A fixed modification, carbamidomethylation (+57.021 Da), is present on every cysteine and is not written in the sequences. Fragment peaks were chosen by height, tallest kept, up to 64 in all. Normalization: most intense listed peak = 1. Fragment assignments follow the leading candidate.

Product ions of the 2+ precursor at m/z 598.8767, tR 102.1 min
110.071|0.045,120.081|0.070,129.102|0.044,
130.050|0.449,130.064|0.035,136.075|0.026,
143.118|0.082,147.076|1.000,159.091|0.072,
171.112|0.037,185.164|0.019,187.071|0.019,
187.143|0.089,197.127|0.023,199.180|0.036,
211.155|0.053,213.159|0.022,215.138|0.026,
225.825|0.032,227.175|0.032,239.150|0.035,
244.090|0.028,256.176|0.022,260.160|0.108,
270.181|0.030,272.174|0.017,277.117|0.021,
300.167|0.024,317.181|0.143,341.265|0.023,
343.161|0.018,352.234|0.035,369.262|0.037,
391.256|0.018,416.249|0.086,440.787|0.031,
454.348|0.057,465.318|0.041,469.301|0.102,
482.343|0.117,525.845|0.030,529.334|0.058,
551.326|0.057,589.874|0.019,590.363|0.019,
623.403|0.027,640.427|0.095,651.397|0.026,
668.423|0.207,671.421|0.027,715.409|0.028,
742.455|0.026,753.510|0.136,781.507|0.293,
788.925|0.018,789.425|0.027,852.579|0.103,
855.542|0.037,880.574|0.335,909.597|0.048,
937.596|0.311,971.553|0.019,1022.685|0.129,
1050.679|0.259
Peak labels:
| m/z | ion |
|---|---|
| 147.076 | y1+ |
| 130.050 | y1-NH3+ |
| 880.574 | b7+ |
| 937.596 | b8+ |
| 781.507 | b6+ |
| 1050.679 | b9+ |
| 668.423 | b5+ |
| 317.181 | y3+ |
| 753.510 | a6+ |
| 1022.685 | a9+ |
| 482.343 | b4+ |
| 260.160 | y2+ |
| 852.579 | a7+ |
| 469.301 | b8++ |
| 640.427 | a5+ |
| 416.249 | y4+ |
| 143.118 | GL-CO internal |
| 159.091 | imm(W) |
| 529.334 | y5+ |
| 454.348 | a4+ |
| 909.597 | a8+ |
| 465.318 | b4-NH3+ |
| 369.262 | b3+ |
| 171.112 | GL internal |
| 199.180 | LL-CO internal |
| 352.234 | b3-NH3+ |
| 239.150 | b2-NH3+ |
| 227.175 | LL internal |
| 440.787 | b7++ |
| 525.845 | b9++ |
| 270.181 | LVG internal |
| 715.409 | y6+ |
| 651.397 | b5-NH3+ |
| 300.167 | LW internal |
| 341.265 | a3+ |
| 256.176 | b2+ |
| 213.159 | VL internal |
| 589.874 | p-H2O++ |
| 590.363 | p-NH3++ |
| 185.164 | VL-CO internal |
| 391.256 | b6++ |
| 272.174 | LW-CO internal |
Putative IDs:
* RVLLWLVGLQ, very strong, 99%
Modifications: none | Monoisotopic mass: 1195.7441 Da | Precursor error: -4.4 ppm | Intensity explained: 86% | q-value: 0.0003 | Residues the ladder does not order: R1-V2

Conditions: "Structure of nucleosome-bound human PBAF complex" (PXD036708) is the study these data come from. The specimen is from Homo sapiens. Sample conditions: strain: Expi293F; material: purified recombinant PBAF complex bound to acetylated nucleosome; treatment: DSS cross-linking with ADP-BeF3. The sample was digested using trypsin. Instrument and fragmentation method: Q Exactive, HCD.